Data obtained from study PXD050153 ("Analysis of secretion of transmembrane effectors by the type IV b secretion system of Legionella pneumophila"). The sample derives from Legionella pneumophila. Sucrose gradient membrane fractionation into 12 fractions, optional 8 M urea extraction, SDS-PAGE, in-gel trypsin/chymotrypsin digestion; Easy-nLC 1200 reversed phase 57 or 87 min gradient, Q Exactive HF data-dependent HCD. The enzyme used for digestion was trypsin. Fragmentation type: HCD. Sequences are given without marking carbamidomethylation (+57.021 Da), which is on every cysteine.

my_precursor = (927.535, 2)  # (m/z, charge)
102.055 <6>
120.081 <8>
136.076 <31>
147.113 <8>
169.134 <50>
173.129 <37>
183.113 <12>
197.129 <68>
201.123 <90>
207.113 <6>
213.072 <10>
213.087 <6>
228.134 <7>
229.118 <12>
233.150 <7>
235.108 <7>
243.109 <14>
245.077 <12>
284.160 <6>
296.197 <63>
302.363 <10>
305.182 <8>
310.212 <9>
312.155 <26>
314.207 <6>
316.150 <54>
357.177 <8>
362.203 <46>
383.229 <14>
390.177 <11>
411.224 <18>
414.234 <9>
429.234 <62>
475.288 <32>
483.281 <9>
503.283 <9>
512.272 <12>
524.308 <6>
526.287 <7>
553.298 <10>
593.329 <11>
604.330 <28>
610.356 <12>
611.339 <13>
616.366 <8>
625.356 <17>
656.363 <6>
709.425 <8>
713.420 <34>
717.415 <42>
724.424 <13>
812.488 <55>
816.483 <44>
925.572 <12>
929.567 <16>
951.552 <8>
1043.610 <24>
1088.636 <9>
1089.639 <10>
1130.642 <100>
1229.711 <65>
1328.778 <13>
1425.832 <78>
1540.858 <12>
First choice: ISLDPVVSNLVLEIGGTK
Confidence: confident, 99%
Runners-up: none
PTMs: none | Formula: C83H144N20O27 | Intensity explained: 78% | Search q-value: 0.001 | Neutral mass: 1853.055 Da | Order not shown by the fragments: I1-S2, G16-T17
Fragment matches:
| m/z | ion |
|---|---|
| 102.06 | E immonium |
| 147.11 | y1+ |
| 169.13 | int PV-CO |
| 173.13 | a2+ |
| 183.11 | b2-H2O+ |
| 197.13 | int PV |
| 201.12 | b2+ |
| 213.09 | int DP |
| 228.13 | int NL |
| 229.12 | int LD |
| 296.20 | b3-H2O+ |
| 305.18 | y3+ |
| 312.16 | int DPV |
| 314.21 | b3+ |
| 316.15 | int SLD |
| 357.18 | int EIGG |
| 362.20 | y4+ |
| 383.23 | int PVVS |
| 411.22 | b4-H2O+ |
| 414.23 | int VSNL |
| 429.23 | b4+ |
| 475.29 | y5+ |
| 526.29 | b5+ |
| 604.33 | y6+ |
| 610.36 | int PVVSNL |
| 625.36 | b6+ |
| 713.42 | y14++ |
| 717.42 | y7+ |
| 724.42 | b7+ |
| 816.48 | y8+ |
| 929.57 | y9+ |
| 1043.61 | y10+ |
| 1130.64 | y11+ |
| 1229.71 | y12+ |
| 1328.78 | y13+ |
| 1425.83 | y14+ |
| 1540.86 | y15+ |